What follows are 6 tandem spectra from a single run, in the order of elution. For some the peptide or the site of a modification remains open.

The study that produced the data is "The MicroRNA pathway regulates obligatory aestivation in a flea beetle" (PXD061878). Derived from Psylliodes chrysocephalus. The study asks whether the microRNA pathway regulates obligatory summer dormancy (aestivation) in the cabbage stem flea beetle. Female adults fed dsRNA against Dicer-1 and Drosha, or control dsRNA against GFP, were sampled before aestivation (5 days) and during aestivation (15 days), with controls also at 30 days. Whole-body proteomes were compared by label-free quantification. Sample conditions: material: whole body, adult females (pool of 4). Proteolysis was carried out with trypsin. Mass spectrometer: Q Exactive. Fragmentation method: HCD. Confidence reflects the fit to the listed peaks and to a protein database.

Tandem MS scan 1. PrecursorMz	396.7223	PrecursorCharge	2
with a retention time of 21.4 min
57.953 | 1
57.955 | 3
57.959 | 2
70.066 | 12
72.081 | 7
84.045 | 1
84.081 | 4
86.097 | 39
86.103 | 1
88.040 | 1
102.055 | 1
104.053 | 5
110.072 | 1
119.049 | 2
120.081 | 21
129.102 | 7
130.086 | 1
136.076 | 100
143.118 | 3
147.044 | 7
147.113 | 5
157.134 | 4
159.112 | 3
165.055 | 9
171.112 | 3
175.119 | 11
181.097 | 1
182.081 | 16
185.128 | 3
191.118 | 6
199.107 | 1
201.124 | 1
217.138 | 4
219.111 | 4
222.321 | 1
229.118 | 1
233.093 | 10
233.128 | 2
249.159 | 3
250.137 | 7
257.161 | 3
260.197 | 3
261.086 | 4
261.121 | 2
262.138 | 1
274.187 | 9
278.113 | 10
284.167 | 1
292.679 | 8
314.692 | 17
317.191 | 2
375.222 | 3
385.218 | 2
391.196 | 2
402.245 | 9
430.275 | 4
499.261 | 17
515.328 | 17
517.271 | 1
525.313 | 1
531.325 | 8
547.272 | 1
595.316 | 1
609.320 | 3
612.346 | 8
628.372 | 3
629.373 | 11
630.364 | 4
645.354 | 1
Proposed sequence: YPTLAAR selected as M+1
Confidence in the match: weak
Fragment matches: 136.076 (immonium Y), 86.097 (immonium L/I), 314.692 (y6^2), 70.066 (immonium P), 629.373 (y6 iso1), 175.119 (y1), 531.325 (y5), 157.134 (LA-CO internal), 430.275 (y4), 171.112 (PT-CO internal), 257.161 (y5-H2O^2), 185.128 (LA internal), 628.372 (y6), 317.191 (y3), 261.121 (b2), 233.128 (a2), 199.107 (PT internal), 181.097 (PT-H2O internal)

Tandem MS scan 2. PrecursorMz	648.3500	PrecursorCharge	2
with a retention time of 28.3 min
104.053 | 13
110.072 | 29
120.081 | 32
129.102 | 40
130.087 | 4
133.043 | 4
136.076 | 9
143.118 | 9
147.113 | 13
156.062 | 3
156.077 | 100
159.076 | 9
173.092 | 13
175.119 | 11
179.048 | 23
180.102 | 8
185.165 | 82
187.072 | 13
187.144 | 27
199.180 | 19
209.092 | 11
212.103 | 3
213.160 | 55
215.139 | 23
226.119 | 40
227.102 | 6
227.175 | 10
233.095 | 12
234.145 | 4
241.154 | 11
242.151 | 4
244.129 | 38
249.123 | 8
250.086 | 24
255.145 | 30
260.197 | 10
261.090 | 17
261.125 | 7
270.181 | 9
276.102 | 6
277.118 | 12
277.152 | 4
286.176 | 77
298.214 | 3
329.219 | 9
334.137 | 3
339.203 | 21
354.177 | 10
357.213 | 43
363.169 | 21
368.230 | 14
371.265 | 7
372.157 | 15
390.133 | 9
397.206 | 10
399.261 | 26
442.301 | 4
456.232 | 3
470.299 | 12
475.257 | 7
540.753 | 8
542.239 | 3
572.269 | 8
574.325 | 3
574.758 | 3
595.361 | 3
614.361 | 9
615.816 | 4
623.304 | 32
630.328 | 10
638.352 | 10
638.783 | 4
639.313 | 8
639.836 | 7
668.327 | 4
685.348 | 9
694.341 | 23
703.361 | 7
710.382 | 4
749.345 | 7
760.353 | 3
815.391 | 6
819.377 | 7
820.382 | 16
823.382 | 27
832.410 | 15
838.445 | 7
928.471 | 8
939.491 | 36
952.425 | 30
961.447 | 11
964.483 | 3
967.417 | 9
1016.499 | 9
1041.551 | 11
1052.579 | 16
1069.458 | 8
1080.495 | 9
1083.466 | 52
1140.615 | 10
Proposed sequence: DKITQDNILVH
Confidence in the match: very strong
Modified residues: none
Elemental formula: C56H94N16O19
Taxon: Psylliodes chrysocephalus
Order taken from the database: D1-K2
Fragment matches: 156.077 (y1), 357.213 (b3), 226.119 (b2-H2O), 244.129 (b2), 939.491 (y8), 255.145 (y2), 110.072 (immonium H), 339.203 (b3-H2O), 1052.579 (y9), 368.230 (y3), 1041.551 (b9), 1140.615 (b10), 329.219 (a3), 928.471 (b8), 639.836 (p-NH3^2), 838.445 (y7), 815.391 (b7), 227.102 (b2-NH3), 710.382 (y6), 456.232 (b8-NH3^2), 595.361 (y5)

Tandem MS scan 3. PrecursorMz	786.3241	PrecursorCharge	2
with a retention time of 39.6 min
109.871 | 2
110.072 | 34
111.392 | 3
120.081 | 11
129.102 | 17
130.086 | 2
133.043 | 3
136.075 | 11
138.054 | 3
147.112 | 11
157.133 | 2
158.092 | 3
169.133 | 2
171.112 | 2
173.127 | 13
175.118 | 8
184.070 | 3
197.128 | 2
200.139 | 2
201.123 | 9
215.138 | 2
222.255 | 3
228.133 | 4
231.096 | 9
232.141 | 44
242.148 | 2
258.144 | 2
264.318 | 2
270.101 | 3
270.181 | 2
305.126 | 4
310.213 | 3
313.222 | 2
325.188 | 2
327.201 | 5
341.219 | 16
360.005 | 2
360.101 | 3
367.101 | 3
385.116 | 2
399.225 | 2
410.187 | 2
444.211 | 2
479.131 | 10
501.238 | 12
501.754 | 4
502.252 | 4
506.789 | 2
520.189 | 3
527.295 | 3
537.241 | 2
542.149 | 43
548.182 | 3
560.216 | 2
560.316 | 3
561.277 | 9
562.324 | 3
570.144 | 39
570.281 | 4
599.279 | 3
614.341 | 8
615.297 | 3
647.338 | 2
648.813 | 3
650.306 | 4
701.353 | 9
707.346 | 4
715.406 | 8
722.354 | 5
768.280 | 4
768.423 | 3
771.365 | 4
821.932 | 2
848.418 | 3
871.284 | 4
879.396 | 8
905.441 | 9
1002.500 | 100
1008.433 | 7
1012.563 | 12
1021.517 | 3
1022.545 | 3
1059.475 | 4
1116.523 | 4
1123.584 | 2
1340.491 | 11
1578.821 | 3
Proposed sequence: C[Pyro-carbamidomethyl]EC[Carbamidomethyl]HPGFSLGPDGR
Confidence in the match: moderate
Fragment matches: 1002.500 (y10), 232.141 (y2), 542.149 (a4), 570.144 (b4), 110.072 (immonium H), 173.127 (SL-CO internal), 501.238 (y5), 120.081 (immonium F), 1340.491 (b12), 701.353 (y7), 561.277 (y11-H2O^2), 201.123 (SL internal), 905.441 (y9), 175.118 (y1), 871.284 (b7), 502.252 (y10^2 iso1), 501.754 (y10^2), 570.281 (y11^2), 650.306 (y12^2), 848.418 (y8), 133.043 (immonium C(cam)), 158.092 (y1-NH3), 171.112 (LG internal), 258.144 (SLG internal)

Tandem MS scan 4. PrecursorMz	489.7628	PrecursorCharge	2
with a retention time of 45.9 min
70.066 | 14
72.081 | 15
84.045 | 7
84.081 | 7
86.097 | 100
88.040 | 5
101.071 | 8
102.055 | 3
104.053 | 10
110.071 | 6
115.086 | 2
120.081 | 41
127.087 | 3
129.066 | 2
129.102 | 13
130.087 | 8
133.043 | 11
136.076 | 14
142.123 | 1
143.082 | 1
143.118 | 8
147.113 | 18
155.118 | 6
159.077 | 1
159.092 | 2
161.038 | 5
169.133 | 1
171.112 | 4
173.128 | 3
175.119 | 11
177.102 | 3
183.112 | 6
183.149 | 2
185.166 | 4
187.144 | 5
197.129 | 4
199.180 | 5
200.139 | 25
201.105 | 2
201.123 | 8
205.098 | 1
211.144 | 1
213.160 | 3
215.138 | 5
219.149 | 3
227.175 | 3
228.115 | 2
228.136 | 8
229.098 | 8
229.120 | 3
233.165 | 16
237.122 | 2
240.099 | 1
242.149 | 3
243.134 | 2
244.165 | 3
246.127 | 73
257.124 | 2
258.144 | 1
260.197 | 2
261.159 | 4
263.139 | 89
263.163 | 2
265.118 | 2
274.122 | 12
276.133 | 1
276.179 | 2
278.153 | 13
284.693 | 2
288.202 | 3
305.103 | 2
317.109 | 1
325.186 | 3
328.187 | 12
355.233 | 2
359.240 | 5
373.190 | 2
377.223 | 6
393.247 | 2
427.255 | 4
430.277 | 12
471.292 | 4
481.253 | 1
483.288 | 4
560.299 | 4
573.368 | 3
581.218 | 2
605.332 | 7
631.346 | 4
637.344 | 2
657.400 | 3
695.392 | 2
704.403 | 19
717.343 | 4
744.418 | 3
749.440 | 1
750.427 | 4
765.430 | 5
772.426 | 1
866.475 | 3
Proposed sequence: C[Carbamidomethyl]IVDIVMK selected as M+1
Confidence in the match: weak
Fragment matches: 86.097 (immonium L/I), 246.127 (a2), 704.403 (y6), 147.113 (y1), 72.081 (immonium V), 278.153 (y2), 129.102 (y1-H2O), 274.122 (b2), 328.187 (IVD internal), 133.043 (a1), 104.053 (immonium M), 130.087 (y1-NH3), 605.332 (y5), 84.081 (immonium K-NH3), 377.223 (y3), 88.040 (immonium D), 427.255 (VDIV internal), 373.190 (b3)

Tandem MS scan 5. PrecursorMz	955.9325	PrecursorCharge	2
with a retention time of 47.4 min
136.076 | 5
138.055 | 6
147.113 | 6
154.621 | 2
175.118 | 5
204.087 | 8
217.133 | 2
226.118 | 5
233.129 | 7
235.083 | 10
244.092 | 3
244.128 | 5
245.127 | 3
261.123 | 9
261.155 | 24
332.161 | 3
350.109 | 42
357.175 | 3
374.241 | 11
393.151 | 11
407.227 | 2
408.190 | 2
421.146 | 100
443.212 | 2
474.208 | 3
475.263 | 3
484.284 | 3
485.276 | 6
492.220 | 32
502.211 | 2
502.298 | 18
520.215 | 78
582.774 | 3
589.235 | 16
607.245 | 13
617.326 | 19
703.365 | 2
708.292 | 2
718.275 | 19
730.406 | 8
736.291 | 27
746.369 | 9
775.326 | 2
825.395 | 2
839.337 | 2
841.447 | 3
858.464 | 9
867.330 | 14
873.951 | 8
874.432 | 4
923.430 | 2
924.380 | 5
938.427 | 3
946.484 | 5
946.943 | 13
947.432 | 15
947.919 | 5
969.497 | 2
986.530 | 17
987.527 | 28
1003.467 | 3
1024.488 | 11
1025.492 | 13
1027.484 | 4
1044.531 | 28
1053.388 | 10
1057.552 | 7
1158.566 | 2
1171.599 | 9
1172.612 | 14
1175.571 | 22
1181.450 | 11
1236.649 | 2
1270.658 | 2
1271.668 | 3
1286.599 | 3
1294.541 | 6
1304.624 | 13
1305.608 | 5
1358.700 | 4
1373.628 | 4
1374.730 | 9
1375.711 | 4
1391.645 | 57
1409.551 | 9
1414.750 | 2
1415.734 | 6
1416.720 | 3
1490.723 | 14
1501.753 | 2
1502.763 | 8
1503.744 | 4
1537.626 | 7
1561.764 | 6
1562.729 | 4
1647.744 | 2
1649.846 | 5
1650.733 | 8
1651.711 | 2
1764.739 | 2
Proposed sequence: HN[Ammonia-loss]DAVSEMGEQIDQLNK
Confidence in the match: moderate
Fragment matches: 421.146 (b4), 520.215 (b5), 1391.645 (y12), 350.109 (b3), 492.220 (a5), 1044.531 (y9), 987.527 (y8), 736.291 (b7), 261.155 (y2), 1175.571 (y10), 617.326 (y5), 718.275 (b7-H2O), 502.298 (y4), 589.235 (b6-H2O), 947.432 (p-NH3^2), 867.330 (b8), 1490.723 (y13), 607.245 (b6), 1304.624 (y11), 374.241 (y3), 393.151 (a4), 1181.450 (b11), 1053.388 (b10), 235.083 (b2), 1409.551 (b13), 858.464 (y7), 730.406 (y6), 1650.733 (b15), 1537.626 (b14), 1561.764 (y14), 485.276 (y4-NH3), 1294.541 (b12), 147.113 (y1), 244.128 (y2-NH3), 1373.628 (y12-H2O), 484.284 (y4-H2O), 244.092 (DQ internal), 357.175 (QID internal), 1286.599 (y11-H2O), 841.447 (y7-NH3), 708.292 (a7), 839.337 (a8), 1764.739 (b16), 502.211 (b5-H2O), 969.497 (y8-H2O)

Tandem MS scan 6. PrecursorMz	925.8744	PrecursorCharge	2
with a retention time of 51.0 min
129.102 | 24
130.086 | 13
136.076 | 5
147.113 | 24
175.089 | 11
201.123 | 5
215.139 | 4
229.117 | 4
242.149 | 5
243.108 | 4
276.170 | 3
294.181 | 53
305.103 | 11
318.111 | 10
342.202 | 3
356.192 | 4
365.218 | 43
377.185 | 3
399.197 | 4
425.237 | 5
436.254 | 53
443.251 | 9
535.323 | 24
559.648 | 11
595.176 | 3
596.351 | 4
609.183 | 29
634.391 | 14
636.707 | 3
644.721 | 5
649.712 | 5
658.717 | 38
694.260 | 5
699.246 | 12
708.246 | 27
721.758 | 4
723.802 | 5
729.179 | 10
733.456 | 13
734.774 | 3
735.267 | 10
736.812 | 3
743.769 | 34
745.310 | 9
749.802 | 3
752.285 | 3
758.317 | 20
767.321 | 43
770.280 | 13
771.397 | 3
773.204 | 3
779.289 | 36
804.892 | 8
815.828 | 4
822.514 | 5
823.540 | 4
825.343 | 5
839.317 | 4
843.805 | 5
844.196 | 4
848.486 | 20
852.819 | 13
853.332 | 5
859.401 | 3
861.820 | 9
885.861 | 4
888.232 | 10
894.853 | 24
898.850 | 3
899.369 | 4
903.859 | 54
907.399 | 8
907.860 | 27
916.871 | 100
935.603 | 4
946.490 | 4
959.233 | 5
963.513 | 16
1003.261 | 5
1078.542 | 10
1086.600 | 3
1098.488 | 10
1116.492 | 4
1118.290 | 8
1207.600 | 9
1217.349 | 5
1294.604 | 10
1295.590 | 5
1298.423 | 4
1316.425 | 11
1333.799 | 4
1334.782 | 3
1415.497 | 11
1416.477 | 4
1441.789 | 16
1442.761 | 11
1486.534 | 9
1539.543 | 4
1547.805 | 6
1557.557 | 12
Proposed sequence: MADSGGTDDDDVVVAAFK and a calcium ion in place of two protons (+37.947 Da), position not fixed by the fragments
Confidence in the match: strong
Taxon: Psylliodes chrysocephalus
Fragment matches: 916.871 (p-H2O^2), 436.254 (y4), 294.181 (y2), 767.321 (y15^2), 365.218 (y3), 129.102 (y1-H2O), 535.323 (y5), 147.113 (y1), 848.486 (y8), 758.317 (y15-H2O^2), 963.513 (y9), 634.391 (y6), 733.456 (y7), 130.086 (y1-NH3), 1557.557 (b16), 1316.425 (b13), 175.089 (a2), 1415.497 (b14), 735.267 (b8), 888.232 (b9), 318.111 (b3), 1486.534 (b15), 1118.290 (b11), 1217.349 (b12), 723.802 (y14^2), 1003.261 (b10), 242.149 (VAA internal), 815.828 (y16-H2O^2), 1116.492 (y10), 1539.543 (b16-H2O), 1298.423 (b13-H2O), 946.490 (y9-NH3), 276.170 (y2-H2O)